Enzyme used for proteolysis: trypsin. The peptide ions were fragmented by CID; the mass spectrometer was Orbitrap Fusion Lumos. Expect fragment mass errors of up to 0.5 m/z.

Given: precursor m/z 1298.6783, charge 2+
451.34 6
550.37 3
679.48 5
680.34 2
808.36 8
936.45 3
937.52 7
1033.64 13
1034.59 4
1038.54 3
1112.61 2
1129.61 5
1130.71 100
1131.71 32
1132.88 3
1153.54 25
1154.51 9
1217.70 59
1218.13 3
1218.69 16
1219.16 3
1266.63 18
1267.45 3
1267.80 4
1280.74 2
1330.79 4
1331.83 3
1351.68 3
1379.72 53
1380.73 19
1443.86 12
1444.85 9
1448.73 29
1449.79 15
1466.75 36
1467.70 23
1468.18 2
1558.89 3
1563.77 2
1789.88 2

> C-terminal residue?
It is lysine (K).

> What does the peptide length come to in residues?
It contains 18 residues.

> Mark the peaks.
451.34 = y(1) +K[+304.2071]; 550.37 = y(2) +V; 936.45 = y(5) +QEE; 1033.64 = y(6) +P; 1130.71 = y(7) +P; 1217.70 = y(8) +S; 1330.79 = y(9) +I; 1443.86 = y(10) +L; 1558.89 = y(11) +D; 937.52 = b(6); 1038.54 = b(7) +T; 1153.54 = b(8) +D; 1266.63 = b(9) +L; 1379.72 = b(10) +I; 1466.75 = b(11) +S; 1563.77 = b(12) +P; 1112.61 = y(7)-H2O; 1448.73 = b(11)-H2O; 1351.68 = a(10); 1034.59 = y(6) 13C; 1131.71 = y(7) 13C; 1154.51 = b(8) 13C; 1267.45 = b(9) 13C; 1331.83 = y(9) 13C; 1380.73 = b(10) 13C; 1444.85 = y(10) 13C; 1449.79 = b(11)-H2O 13C; 1467.70 = b(11) 13C

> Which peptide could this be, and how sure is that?
[+304.2071]-TESGEETDLISPPQEEVK[+304.2071] (0.99)

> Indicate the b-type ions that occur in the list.
b6, b7, b8, b9, b10, b11 and b12.

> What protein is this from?
Trans-Golgi network integral membrane protein 2 (TGOLN2, O43493), residues 296 to 313.

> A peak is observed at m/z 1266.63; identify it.
You are looking at b(9) at m/z 1266.63, which corresponds to the first 9 residues (TESGEETDL), charge 1+.